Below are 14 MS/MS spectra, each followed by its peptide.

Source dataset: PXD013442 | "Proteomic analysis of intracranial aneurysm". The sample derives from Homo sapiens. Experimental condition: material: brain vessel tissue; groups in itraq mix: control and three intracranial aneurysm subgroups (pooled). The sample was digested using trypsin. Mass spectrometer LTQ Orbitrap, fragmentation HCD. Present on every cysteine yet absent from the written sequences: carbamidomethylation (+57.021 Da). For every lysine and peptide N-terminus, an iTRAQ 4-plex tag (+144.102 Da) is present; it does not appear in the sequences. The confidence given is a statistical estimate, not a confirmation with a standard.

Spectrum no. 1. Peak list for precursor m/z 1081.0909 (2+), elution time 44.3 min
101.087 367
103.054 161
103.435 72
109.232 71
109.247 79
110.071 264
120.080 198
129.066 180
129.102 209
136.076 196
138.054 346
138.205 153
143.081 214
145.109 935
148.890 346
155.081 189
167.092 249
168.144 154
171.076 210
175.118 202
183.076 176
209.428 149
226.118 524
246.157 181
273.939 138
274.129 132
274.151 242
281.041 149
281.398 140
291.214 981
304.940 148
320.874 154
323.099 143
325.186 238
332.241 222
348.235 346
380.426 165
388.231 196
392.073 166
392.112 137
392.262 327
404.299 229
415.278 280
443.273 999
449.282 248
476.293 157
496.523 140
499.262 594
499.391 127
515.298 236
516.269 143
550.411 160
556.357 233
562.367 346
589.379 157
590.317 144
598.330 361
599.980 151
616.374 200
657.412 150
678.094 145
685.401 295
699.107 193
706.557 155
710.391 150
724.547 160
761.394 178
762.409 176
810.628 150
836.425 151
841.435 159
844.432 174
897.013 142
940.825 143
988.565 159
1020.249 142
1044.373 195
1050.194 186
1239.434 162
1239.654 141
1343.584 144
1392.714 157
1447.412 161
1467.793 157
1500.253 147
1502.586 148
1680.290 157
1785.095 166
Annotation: immonium Y 136.08, intact tag 145.11, a1 246.16, b1 274.15, y1 291.21, y2 392.26, b3 499.26, b4 598.33, y4-H2O 616.37, b5 761.39, b6-H2O 844.43
Plausible peptides:
1) EPQVYTLPPSRDELTK, probability 0.90
Formula: C91[13C]6H157N23[15N]2O30
Observed mass: 2160.167 Da

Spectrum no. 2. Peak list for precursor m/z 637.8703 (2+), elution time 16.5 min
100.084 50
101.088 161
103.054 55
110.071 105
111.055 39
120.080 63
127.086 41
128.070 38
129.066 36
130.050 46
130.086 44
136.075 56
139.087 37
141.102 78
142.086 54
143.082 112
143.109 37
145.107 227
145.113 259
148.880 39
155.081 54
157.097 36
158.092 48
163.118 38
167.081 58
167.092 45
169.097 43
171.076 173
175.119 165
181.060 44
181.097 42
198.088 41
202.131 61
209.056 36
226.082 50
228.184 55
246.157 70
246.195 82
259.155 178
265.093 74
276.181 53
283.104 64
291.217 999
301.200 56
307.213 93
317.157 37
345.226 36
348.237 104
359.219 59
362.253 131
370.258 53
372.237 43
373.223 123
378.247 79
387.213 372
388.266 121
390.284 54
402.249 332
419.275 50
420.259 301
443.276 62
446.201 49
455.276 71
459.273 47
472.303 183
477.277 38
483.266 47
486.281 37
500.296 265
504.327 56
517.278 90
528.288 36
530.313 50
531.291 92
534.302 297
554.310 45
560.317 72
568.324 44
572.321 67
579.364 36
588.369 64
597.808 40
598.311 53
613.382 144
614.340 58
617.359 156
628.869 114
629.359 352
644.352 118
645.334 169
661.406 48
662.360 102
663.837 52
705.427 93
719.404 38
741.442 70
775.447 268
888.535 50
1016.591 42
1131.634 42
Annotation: b1 259.16, y1 291.22, a2 359.22, b2 387.21, y2-H2O 402.25, y2 420.26, a3 472.30, b3-NH3 483.27, b3 500.30, y3-NH3 517.28, y3 534.30, b4 613.38, p-H2O++ 628.87, p-NH3++ 629.36, y4-H2O 644.35, y4-NH3 645.33, y4 662.36, b5 741.44, y5 775.45, y6 888.54, y7 1016.59
Plausible peptides:
1) NQILQNEK, probability 0.99
Formula: C49[13C]6H95N15[15N]2O17
Protein match: Myosin-10 (MYH10, P35580)
Taxon: Homo sapiens
Observed mass: 1273.726 Da

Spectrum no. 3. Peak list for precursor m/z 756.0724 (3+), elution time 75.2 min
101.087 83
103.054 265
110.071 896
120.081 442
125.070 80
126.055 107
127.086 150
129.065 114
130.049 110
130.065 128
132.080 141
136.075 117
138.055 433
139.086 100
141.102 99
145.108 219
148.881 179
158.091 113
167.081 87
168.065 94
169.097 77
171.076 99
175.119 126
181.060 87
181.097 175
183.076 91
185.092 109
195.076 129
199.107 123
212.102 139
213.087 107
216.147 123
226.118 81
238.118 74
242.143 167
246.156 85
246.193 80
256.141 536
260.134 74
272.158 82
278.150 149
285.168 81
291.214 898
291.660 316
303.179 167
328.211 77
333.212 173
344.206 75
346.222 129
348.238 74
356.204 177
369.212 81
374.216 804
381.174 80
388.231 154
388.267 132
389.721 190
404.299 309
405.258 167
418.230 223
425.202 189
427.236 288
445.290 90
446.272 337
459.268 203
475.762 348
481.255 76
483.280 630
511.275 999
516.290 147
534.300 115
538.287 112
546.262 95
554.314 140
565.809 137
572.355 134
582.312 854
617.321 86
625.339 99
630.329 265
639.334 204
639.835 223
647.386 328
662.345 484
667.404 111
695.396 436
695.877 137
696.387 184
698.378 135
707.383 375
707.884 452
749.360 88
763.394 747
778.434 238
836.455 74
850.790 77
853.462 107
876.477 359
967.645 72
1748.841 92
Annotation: immonium H 110.07, intact tag 145.11, y1-NH3 158.09, y1 175.12, internal-PT-H2O 181.10, internal-PT 199.11, b1 216.15, y2 246.16, b4++ 256.14, internal-ITG 272.16, b2-H2O 285.17, b5++ 291.66, b2 303.18, a3 346.22, b3-H2O 356.20, internal-ITGP 369.21, b3 374.22, b7-H2O++ 389.72, b8-H2O++ 418.23, internal-PPTE 425.20, b8++ 427.24, y4 446.27, b9++ 475.76, a4 483.28, b4 511.28, internal-PPTEL 538.29, a5 554.31, b11-H2O++ 565.81, b5 582.31, b12-H2O++ 630.33, b12++ 639.33, b12++ isotope 639.84, y6 662.35, a6 667.40, b6 695.40, b13++ 695.88, y13-H2O++ 698.38, y13++ 707.38, y13++ isotope 707.88, y7 763.39, b7-H2O 778.43, b8 853.46, y8 876.48
Plausible peptides:
1) ASAHAITGPPTELITSEVTAR, probability 0.99
Formula: C95[13C]3H164N27[15N]O33
Protein match: Collagen alpha-1(XIV) chain (COL14A1, Q05707)
Taxon: Homo sapiens
Observed mass: 2265.195 Da

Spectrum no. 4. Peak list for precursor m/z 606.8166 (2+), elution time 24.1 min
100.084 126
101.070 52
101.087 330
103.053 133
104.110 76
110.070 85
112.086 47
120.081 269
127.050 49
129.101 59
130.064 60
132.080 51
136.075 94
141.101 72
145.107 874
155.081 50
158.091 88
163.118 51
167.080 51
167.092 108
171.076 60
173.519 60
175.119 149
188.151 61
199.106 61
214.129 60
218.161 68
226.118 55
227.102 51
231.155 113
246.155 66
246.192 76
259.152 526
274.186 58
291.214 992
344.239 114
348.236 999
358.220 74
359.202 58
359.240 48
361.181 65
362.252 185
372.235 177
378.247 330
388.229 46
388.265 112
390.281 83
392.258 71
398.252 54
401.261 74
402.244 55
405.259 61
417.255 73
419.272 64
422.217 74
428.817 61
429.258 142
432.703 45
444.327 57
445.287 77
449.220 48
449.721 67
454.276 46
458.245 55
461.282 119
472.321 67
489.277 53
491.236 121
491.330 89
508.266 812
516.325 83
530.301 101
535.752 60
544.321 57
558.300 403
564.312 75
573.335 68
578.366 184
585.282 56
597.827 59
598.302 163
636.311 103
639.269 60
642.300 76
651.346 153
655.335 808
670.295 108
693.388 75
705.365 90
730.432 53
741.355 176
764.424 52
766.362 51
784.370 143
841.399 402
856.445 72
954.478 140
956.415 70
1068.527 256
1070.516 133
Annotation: immonium F 120.08, intact tag 145.11, a1 231.16, b1 259.15, y1-NH3 274.19, y1 291.21, a2 344.24, y2 348.24, b2 372.24, a3 401.26, b3 429.26, y3-NH3 491.24, y3 508.27, a4 530.30, b4 558.30, p-NH3++ 598.30, y4 655.34, b5 705.37, y5-H2O 766.36, y5 784.37, y6 841.40, y7 954.48
Plausible peptides:
1) NIGEFCGK, probability 0.99
Formula: C47[13C]6H85N13[15N]2O15S
Protein match: Complement C1r subcomponent (C1R, P00736)
Taxon: Homo sapiens
Observed mass: 1211.619 Da

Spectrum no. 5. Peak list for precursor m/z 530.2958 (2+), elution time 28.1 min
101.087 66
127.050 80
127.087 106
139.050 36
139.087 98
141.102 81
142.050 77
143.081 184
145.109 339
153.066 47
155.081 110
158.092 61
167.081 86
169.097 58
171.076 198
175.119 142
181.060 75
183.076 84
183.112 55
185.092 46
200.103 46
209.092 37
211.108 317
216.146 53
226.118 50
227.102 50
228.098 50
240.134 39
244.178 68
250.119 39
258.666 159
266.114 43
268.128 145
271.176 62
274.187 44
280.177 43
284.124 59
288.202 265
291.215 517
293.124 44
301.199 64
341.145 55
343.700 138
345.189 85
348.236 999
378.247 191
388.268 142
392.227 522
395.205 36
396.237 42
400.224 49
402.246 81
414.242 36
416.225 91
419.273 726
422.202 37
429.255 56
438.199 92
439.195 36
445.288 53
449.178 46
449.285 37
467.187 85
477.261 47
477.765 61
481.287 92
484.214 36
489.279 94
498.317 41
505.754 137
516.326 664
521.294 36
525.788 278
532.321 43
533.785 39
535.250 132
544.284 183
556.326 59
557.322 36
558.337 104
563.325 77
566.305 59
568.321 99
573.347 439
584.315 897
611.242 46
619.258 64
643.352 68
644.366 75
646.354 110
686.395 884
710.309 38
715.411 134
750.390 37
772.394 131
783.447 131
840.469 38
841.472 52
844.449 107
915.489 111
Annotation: intact tag 145.11, y1-NH3 158.09, y1 175.12, b1 216.15, y2-NH3 271.18, y2 288.20, b2 345.19, b3 416.23, p-H2O++ 521.29, b4 544.28, b5 643.35, y5 644.37, y6 715.41, b6 772.39, y7 844.45
Plausible peptides:
1) AEAQVELR, probability 0.90
Formula: C42[13C]3H78N13[15N]O15
Protein match: Integrin alpha-IIb (ITGA2B, P08514)
Taxon: Homo sapiens
Observed mass: 1058.577 Da

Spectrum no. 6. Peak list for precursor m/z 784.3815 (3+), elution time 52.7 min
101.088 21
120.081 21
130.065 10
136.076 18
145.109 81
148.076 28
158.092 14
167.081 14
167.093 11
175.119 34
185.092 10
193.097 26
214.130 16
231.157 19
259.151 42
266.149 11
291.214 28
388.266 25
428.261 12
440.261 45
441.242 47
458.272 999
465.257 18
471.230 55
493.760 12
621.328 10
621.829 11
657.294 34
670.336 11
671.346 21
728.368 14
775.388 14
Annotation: immonium F 120.08, intact tag 145.11, y1-NH3 158.09, internal-PS-H2O 167.08, y1 175.12, internal-PS 185.09, a1 231.16, b1 259.15, y4-H2O 440.26, y4-NH3 441.24, y4 458.27, b3 471.23, b7++ 493.76, b5 657.29, internal-PDADK 671.35, internal-PDADKG 728.37, y7 775.39
Plausible peptides:
1) NPDADKGPWCFTTDPSVR, probability 0.90
Formula: C97[13C]6H155N27[15N]2O32S
Protein match: Plasminogen (PLG, P00747)
Taxon: Homo sapiens
Observed mass: 2350.123 Da

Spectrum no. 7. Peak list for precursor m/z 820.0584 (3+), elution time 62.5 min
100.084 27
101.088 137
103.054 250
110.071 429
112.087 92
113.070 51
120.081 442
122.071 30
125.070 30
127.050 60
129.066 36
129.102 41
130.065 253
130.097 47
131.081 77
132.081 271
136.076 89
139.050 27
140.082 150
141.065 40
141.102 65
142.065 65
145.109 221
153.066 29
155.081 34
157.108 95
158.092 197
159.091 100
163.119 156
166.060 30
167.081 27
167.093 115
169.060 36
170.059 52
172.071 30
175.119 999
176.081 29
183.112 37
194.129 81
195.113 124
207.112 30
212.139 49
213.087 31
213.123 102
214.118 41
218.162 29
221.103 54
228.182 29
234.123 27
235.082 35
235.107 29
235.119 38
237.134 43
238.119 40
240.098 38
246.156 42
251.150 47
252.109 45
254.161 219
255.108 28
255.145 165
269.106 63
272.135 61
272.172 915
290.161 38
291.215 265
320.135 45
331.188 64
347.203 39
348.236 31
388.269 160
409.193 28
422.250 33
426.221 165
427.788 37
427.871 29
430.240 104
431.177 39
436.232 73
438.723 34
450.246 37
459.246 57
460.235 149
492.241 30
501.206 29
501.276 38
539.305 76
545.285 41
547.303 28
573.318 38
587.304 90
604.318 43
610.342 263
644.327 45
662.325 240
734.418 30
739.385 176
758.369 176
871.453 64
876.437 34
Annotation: immonium H 110.07, immonium R-NH3 112.09, immonium F 120.08, intact tag 145.11, y1-H2O 157.11, y1-NH3 158.09, immonium W 159.09, y1 175.12, y2-NH3 272.14, b1 331.19, y3-NH3 409.19, y3 426.22, internal-ALHN 436.23, y7++ 438.72, b2 459.25, y4 539.31, b3 587.30, y5 610.34, b4 644.33, y6 739.39, b5 758.37, b6 871.45, y7 876.44
Plausible peptides:
1) WQQGNIFSCSVMHEALHNR, probability 0.99
Formula: C103[13C]3H160N33[15N]O30S2
Protein match: Immunoglobulin heavy constant gamma 3 (IGHG3, P01860)
Taxon: Homo sapiens
Observed mass: 2457.153 Da

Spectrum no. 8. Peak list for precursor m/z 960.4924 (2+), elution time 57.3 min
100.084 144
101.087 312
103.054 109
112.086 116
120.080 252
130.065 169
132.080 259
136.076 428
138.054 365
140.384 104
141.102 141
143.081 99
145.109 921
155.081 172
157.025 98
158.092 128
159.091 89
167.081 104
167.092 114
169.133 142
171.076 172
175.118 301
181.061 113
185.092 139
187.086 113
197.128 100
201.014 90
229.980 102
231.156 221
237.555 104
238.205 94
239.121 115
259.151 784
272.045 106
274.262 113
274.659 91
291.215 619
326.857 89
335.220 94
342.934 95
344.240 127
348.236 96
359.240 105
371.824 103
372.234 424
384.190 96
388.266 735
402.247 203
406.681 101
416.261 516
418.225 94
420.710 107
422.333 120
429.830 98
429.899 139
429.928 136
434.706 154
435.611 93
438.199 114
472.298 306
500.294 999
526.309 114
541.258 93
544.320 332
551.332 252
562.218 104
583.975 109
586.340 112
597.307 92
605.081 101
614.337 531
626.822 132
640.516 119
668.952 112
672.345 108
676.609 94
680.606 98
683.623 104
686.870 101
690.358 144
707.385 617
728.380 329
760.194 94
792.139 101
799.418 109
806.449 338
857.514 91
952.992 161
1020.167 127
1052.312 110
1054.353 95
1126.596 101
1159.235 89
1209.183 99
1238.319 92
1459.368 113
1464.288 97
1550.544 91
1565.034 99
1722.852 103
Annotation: immonium R-NH3 112.09, immonium Y 136.08, intact tag 145.11, y1-NH3 158.09, immonium W 159.09, y1 175.12, a1 231.16, b1 259.15, a2 344.24, y3 359.24, b2 372.23, y4 416.26, a3 472.30, b3 500.29, y5 544.32, a4 586.34, b4-NH3 597.31, b4 614.34, y6-NH3 690.36, y6 707.39, b5 728.38, b6 799.42, y7 806.45
Plausible peptides:
1) NLQNNAEWVYQGAIR, probability 0.99
Formula: C82[13C]3H130N25[15N]O25
Protein match: Apolipoprotein B-100 (APOB, P04114)
Taxon: Homo sapiens
Observed mass: 1918.970 Da

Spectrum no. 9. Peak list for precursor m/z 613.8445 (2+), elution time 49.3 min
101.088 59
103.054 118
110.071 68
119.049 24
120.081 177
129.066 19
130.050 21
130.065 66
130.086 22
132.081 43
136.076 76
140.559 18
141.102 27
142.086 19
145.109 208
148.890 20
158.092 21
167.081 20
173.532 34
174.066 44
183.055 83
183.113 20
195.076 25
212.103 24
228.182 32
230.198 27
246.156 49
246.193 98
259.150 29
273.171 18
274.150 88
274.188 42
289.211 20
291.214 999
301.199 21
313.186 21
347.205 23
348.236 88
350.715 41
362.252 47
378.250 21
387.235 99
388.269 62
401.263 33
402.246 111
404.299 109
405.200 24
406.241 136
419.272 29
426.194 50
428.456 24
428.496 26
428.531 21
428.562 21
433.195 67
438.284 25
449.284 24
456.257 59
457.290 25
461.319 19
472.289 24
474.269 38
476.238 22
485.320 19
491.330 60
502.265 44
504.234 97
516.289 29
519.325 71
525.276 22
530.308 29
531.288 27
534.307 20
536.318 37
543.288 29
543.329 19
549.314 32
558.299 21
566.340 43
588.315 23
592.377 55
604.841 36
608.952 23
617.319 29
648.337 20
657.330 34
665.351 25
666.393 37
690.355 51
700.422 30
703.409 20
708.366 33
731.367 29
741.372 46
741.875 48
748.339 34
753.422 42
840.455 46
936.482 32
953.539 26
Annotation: immonium F 120.08, intact tag 145.11, a1 246.16, b1 274.15, y1-NH3 274.19, y1 291.21, b2 387.24, y2 406.24, b3-H2O 456.26, b3 474.27, y3 519.33, b4-H2O 543.29, p-H2O++ 604.84, y4 666.39, b5-H2O 690.36, b5 708.37, y5 753.42, y6 840.46, b7 936.48, y7 953.54
Plausible peptides:
1) ELSSFIDK, probability 0.99
Formula: C50[13C]6H91N11[15N]2O17
Protein match: Vitamin D-binding protein (GC, P02774)
Taxon: Homo sapiens
Observed mass: 1225.674 Da

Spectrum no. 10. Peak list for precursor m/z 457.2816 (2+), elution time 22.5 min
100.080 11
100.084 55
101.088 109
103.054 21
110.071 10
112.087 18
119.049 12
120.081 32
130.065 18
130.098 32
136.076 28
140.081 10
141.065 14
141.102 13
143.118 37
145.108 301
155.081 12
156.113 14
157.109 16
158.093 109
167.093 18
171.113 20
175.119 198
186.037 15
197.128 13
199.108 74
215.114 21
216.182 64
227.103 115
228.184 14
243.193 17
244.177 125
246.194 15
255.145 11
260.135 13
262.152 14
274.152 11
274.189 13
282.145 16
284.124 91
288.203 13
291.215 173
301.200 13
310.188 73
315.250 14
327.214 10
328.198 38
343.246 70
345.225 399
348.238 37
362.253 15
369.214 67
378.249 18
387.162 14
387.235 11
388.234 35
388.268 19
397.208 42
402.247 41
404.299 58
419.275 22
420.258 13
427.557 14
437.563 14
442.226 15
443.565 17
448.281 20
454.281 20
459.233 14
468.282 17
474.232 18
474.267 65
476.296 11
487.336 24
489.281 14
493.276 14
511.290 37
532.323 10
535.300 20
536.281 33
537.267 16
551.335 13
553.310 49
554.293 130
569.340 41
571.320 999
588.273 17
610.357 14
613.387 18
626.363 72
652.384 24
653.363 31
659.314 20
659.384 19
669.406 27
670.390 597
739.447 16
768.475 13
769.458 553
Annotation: immonium R-NH3 112.09, internal-GI-CO 143.12, intact tag 145.11, y1-H2O 157.11, y1-NH3 158.09, internal-GI 171.11, y1 175.12, internal-VP 197.13, internal-PE-CO 199.11, a1 216.18, internal-PE 227.10, b1 244.18, internal-PEG 284.12, y2 288.20, a2 315.25, y3-H2O 327.21, y3-NH3 328.20, b2 343.25, y3 345.23, internal-PEGI 397.21, p-H2O++ 448.28, y4 474.27, b4-H2O 551.34, y5-H2O 553.31, y5-NH3 554.29, b4 569.34, y5 571.32, b5 626.36, y6-H2O 652.38, y6-NH3 653.36, y6 670.39, b6 739.45
Plausible peptides:
1) VVPEGIR, probability 0.99
Formula: C38[13C]3H72N11[15N]O11
Protein match: Complement C3 (C3, P01024)
Taxon: Homo sapiens
Observed mass: 912.549 Da

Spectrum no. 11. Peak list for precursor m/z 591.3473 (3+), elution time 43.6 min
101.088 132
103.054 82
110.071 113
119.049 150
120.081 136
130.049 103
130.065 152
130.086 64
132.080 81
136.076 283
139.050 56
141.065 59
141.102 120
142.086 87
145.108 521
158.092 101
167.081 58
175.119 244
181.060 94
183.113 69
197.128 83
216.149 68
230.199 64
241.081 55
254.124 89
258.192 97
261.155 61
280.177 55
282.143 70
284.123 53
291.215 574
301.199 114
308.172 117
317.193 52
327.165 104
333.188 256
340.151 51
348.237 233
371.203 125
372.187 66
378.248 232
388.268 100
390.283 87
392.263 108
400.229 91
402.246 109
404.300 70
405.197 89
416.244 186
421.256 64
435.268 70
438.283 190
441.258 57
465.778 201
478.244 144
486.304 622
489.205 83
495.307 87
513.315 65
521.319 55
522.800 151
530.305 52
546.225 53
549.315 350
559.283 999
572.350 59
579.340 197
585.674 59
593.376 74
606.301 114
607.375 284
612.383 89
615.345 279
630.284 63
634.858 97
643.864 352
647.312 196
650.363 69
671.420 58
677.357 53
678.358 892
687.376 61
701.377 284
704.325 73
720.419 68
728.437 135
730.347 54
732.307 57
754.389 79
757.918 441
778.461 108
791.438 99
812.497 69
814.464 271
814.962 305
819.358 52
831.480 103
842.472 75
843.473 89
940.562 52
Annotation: intact tag 145.11, y1-NH3 158.09, y1 175.12, a1 230.20, b1 258.19, internal-PEG 284.12, y3 333.19, y6++ 416.24, y7++ 465.78, b3 486.30, y8++ 522.80, y5 559.28, y9++ 579.34, p-NH3+++ 585.67, b8++ 607.38, b4 615.35, y10-H2O++ 634.86, y10++ 643.86, y11++ 701.38, b10++ 720.42, b5 728.44, y12++ 757.92, y6 831.48, b6 842.47
Plausible peptides:
1) IIDELNVKPEGTR, probability 0.99
Formula: C72[13C]6H134N20[15N]2O24
Protein match: Collagen alpha-3(VI) chain (COL6A3, P12111)
Taxon: Homo sapiens
Observed mass: 1771.020 Da

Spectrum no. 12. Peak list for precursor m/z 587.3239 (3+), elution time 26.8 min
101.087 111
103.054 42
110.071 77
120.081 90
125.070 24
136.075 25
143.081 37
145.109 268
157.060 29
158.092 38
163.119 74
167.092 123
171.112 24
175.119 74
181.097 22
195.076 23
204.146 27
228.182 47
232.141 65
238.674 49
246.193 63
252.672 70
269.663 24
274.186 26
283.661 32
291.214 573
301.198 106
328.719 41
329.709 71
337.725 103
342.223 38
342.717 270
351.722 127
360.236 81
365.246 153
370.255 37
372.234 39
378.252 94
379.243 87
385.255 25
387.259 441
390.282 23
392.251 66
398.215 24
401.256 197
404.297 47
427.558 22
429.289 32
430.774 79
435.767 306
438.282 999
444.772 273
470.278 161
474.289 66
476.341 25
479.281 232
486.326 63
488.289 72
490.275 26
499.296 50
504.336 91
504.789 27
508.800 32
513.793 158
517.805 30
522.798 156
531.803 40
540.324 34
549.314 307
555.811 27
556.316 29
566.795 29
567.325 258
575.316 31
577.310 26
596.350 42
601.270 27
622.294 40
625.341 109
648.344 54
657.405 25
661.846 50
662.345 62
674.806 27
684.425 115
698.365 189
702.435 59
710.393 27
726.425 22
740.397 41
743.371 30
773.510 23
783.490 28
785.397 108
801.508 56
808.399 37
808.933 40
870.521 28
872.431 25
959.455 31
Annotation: immonium F 120.08, intact tag 145.11, a1 204.15, b1 232.14, b2++ 252.67, y1-NH3 274.19, y1 291.21, b3++ 301.20, b4-H2O++ 342.72, b4++ 351.72, internal-KP 370.26, b5-H2O++ 392.25, b5++ 401.26, b6-H2O++ 435.77, y2 438.28, b6++ 444.77, a2 476.34, b7-H2O++ 479.28, b2-H2O 486.33, b7++ 488.29, b2 504.34, b8-H2O++ 522.80, b8++ 531.80, y3-H2O 549.31, y3 567.33, b10++ 661.85, b10++ isotope 662.35, b4-H2O 684.43, y4 698.37, b4 702.44, a5 773.51, b5-H2O 783.49, y5 785.40, b5 801.51, b6-H2O 870.52, y6 872.43, y7 959.46
Plausible peptides:
1) SKPTVSSSMEFK, probability 0.99
Formula: C69[13C]9H130N17[15N]3O23S
Protein match: Apolipoprotein B-100 (APOB, P04114)
Taxon: Homo sapiens
Observed mass: 1758.950 Da

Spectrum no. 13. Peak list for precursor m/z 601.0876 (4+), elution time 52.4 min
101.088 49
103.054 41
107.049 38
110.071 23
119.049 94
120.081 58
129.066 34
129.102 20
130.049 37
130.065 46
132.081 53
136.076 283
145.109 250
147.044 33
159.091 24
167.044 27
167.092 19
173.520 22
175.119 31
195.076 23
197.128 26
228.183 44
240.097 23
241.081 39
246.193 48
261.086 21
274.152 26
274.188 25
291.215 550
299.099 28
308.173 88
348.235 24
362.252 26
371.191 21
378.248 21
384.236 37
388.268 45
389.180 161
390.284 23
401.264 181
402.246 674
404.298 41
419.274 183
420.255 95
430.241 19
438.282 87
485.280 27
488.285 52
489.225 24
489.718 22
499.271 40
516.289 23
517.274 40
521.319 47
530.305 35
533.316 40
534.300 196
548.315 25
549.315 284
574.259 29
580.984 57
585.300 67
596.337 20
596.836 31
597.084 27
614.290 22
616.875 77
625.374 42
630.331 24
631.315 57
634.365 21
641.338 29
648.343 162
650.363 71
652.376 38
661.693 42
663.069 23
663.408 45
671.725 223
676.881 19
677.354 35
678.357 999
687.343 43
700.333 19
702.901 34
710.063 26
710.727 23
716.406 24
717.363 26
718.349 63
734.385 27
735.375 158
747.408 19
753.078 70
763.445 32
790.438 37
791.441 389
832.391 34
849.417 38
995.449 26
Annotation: intact tag 145.11, b1 274.15, y1-NH3 274.19, y1 291.22, internal-IEQ 371.19, b2 389.18, y2-H2O 401.26, y2-NH3 402.25, y2 419.27, b7++ 499.27, y3-H2O 530.31, y3 548.32, b13+++ 580.98, b9++ 585.30, p-NH3++++ 596.84, p-NH3++++ isotope 597.08, y8++ 616.88, b4-NH3 641.34, b15+++ 661.69, y15+++ 671.73, y10++ 702.90, y16+++ 710.06, y5 790.44
Plausible peptides:
1) EDLRLPEGDLGKEIEQK, probability 0.99
Formula: C96[13C]9H177N26[15N]3O34
Observed mass: 2400.321 Da

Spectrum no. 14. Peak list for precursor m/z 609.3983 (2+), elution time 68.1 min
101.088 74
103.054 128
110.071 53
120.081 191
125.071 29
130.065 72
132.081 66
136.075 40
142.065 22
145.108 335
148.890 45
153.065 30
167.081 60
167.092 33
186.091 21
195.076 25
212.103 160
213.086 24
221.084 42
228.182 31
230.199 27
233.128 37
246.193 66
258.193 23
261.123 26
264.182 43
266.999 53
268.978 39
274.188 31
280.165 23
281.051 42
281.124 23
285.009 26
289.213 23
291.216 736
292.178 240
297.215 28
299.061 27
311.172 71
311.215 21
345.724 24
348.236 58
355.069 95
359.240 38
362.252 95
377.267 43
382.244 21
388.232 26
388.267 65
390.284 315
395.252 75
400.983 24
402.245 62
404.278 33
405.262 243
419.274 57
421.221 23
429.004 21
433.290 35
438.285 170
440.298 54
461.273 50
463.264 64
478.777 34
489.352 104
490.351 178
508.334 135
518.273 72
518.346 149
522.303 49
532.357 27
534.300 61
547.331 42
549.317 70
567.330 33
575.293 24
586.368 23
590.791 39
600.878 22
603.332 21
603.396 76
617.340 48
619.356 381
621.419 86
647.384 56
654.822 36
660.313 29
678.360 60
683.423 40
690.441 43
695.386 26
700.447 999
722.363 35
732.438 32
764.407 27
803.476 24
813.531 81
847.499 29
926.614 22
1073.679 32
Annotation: immonium F 120.08, intact tag 145.11, internal-PN 212.10, a1 264.18, y1-NH3 274.19, y1 291.22, b1 292.18, internal-PNV 311.17, a2 377.27, y2 390.28, b2 405.26, y3 489.35, a3 490.35, b3 518.35, y4-NH3 586.37, p-NH3++ 600.88, y4 603.40, y5-NH3 683.42, y5 700.45, y6 813.53, y7 926.61
Plausible peptides:
1) FIIPNVVK, probability 0.99
Formula: C54[13C]6H100N12[15N]2O12
Protein match: L-lactate dehydrogenase A chain (LDHA, P00338)
Taxon: Homo sapiens
Observed mass: 1216.782 Da